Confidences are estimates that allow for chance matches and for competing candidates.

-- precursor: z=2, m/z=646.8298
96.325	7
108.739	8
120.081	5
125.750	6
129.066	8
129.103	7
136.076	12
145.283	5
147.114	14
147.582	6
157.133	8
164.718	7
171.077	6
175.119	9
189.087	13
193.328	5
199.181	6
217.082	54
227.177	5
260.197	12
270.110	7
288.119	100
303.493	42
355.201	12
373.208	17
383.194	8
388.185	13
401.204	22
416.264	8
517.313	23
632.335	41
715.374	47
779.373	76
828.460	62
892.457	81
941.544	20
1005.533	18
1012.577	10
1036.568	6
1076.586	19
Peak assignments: y1 175.119 | a2 189.087 | int LL-CO 199.181 | b2 217.082 | int LL 227.177 | b3-H2O 270.110 | b3 288.119 | a4 373.208 | b4-H2O 383.194 | b4 401.204 | y3 416.264 | y4 517.313 | y5 632.335 | y6-CH4SO 715.374 | y6 779.373 | y7-CH4SO 828.460 | y7 892.457 | y8-CH4SO 941.544 | y8 1005.533 | y9-CH4SO 1012.577 | y9 1076.586
Ranking:
* TDALLM(+15.99)DTLQR (almost certain, 99%)
Mods: oxidation on M6
Chemical formula: C53H93N15O20S
Calculated monoisotopic mass: 1291.6442 Da
Mass error: +0.7 ppm
Explained intensity: 77%
Bonds covered: 8 of 10
Source protein: Tetraspanin (Tsp42Ed, Q7JWV7)
Protein's organism: Drosophila melanogaster

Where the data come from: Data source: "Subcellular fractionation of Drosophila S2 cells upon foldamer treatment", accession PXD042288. The biological source of the sample is Drosophila melanogaster. Sample conditions: material: cultured cells; medium: Schneider's Drosophila medium; time: 48 h. The digest was prepared with trypsin. The peptide ions were fragmented by HCD; the mass spectrometer was Q Exactive HF.